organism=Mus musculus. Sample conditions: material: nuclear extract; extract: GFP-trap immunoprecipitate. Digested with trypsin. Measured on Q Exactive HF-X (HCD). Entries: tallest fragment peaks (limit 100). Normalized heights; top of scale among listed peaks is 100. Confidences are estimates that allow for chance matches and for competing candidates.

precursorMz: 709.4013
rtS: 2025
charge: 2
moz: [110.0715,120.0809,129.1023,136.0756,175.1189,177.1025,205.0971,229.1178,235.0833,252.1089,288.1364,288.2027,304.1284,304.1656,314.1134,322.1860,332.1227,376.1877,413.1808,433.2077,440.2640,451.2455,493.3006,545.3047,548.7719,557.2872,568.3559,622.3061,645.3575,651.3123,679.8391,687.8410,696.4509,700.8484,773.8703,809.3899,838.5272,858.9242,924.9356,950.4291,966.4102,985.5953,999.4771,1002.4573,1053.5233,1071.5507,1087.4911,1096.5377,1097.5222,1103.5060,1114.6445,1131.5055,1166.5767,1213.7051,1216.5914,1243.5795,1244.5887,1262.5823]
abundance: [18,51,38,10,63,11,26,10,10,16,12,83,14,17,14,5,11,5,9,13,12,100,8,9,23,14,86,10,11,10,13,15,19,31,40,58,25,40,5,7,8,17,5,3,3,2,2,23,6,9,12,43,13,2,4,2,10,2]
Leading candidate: GFVEFAAKPPARK, almost certain
Mods: none
Molecular formula: C67H104N18O16
Monoisotopic mass: 1416.7878 Da
Mass error: +0.2 ppm
Explained intensity: 30%
Protein match: Paraspeckle component 1 (Pspc1, Q8R326)
Protein's organism: Mus musculus
Measured neutral mass: 1416.788 Da
Order taken from the database: G1-F2, P9-K13
Peak assignments: 568.3559 y5; 696.4509 y6; 838.5272 y8; 985.5953 y9; 493.3006 y9²⁺; 1114.6445 y10; 1213.7051 y11; 205.0971 b2; 304.1656 b3; 433.2077 b4; 651.3123 b6; 129.1023 y1-H2O; 177.1025 a2; 376.1877 internal-FVE; 120.0809 Imm-F